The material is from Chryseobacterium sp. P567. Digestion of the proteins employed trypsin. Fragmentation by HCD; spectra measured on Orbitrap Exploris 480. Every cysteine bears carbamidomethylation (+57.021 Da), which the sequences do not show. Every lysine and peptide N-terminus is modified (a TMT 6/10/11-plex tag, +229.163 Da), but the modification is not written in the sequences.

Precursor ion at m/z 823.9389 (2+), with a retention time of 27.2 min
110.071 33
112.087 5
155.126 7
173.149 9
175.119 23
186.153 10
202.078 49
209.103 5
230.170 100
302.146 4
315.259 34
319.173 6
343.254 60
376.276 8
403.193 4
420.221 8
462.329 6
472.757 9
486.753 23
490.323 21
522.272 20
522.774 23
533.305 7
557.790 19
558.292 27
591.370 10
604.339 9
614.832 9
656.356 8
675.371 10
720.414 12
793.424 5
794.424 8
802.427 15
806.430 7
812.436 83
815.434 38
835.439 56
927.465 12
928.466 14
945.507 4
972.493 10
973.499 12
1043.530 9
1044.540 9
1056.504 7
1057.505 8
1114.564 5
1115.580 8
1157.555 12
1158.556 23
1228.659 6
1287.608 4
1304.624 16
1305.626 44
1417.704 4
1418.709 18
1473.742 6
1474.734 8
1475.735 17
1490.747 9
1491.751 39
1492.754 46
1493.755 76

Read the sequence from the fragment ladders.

The uncharged mass of the precursor at m/z 823.9389 (2+) is 1645.863 Da.

Beginning at water plus a proton (19.018), read the y ions from the C-terminus:
y1 175.119: +156.101 = R
y3 319.173: +144.054 = perhaps G + S (order unknown)
y4 420.221: +101.048 = T
y5 533.305: +113.084 = L/I
y6 604.339: +71.034 = A
y8 812.436: +208.097 = perhaps A + H (order unknown)
y9 927.465: +115.029 = D
y10 1056.504: +129.039 = E
y11 1157.555: +101.051 = T
y12 1304.624: +147.069 = F
Spacing between the final y ion and MH+: 342.25 = L/I with the terminal +229.16

Reading from the N-terminal end, the b series starts at a proton (1.007):
b1 343.254: +342.247 = L/I with the terminal +229.16
b2 490.323: +147.069 = F
b3 591.370: +101.047 = T
b4 720.414: +129.044 = E
b5 835.439: +115.025 = D
b6 972.493: +137.054 = H
b7 1043.530: +71.037 = A
b8 1114.564: +71.034 = A

That gives LFTEDHAALT[144.054]R; these steps do not settle the rest. Leu and Ile weigh the same, so both are written L.

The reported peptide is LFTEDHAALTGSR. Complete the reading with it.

144.054 = GS (calculated 144.053)
Total: 1645.863 Da calculated, 1645.863 Da from the precursor.

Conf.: 0.99
Labelled peaks: imm. H (110.071), imm. R-NH3 (112.087), y1 (175.119), internal HA (209.103), cleaved tag (230.170), y3-NH3 (302.146), a1 (315.259), y3 (319.173), b1 (343.254), y4-NH3 (403.193), y4 (420.221), a2 (462.329), b6++ (486.753), b2 (490.323), b7++ (522.272), b7++ 13C (522.774), y5 (533.305), b8++ (557.790), b3 (591.370), y6 (604.339), b4 (720.414), y8-H2O (794.424), y8 (812.436), b5 (835.439), y9 (927.465), b6 (972.493), b6 13C (973.499), b7 (1043.530), b7 13C (1044.540), y10 (1056.504), y10 13C (1057.505), b8 (1114.564), y11 (1157.555), y12-NH3 (1287.608), y12 (1304.624)